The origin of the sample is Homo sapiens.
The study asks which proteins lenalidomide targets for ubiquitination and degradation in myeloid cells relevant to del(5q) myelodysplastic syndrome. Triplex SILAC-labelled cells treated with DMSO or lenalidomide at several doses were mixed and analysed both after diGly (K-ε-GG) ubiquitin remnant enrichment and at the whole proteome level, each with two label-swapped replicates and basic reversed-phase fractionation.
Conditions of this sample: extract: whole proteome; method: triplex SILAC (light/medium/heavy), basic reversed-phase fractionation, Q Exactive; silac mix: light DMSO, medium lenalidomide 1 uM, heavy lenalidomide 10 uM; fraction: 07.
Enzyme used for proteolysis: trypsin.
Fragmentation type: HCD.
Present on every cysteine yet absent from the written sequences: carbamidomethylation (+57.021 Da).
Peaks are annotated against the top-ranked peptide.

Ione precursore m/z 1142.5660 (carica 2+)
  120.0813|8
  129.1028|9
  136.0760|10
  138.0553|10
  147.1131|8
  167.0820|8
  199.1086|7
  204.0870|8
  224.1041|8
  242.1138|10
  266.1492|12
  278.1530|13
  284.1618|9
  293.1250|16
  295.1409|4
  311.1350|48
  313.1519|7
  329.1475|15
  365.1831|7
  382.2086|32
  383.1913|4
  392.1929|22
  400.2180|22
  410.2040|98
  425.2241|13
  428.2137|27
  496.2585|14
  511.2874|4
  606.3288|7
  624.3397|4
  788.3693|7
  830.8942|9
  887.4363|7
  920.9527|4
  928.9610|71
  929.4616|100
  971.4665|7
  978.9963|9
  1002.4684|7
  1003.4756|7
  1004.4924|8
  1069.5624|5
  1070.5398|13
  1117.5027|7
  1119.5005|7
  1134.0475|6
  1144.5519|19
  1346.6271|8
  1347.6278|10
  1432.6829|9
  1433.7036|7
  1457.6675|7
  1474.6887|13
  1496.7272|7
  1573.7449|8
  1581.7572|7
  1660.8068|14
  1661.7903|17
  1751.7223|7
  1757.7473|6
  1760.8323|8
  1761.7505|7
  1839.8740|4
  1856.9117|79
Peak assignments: {"147.1131": "y1", "278.1530": "y2", "425.2241": "y3", "496.2585": "y4", "788.3693": "y6", "887.4363": "y7", "1002.4684": "y8", "1117.5027": "y9", "1346.6271": "y11", "1474.6887": "y12", "1573.7449": "y13", "1660.8068": "y14", "830.8942": "y14(2+)", "1856.9117": "y16", "928.9610": "y16(2+)", "1070.5398": "y19(2+)", "242.1138": "b3", "329.1475": "b4", "428.2137": "b5", "624.3397": "b7", "129.1028": "y1-18", "1457.6675": "y12-17", "1839.8740": "y16-17", "224.1041": "b3-18", "311.1350": "b4-18", "410.2040": "b5-18", "606.3288": "b7-18", "400.2180": "a5", "1134.0475": "precursor-17(2+)", "266.1492": "internal PSV-18", "284.1618": "internal PSV", "511.2874": "internal PVSVQ", "120.0813": "F immonium", "136.0760": "Y immonium", "929.4616": "y16(2+) iso1", "1003.4756": "y8 iso1", "1347.6278": "y11 iso1"}
Assignment: SGPSVPVSVQTKDDVYEAFMK
P(correct): 99%
Elemental formula: C101H158N24O34S | Bond coverage: 16 of 20 | Protein: WW domain-binding protein 11 (WBP11, Q9Y2W2) | Observed mass: 2283.117 Da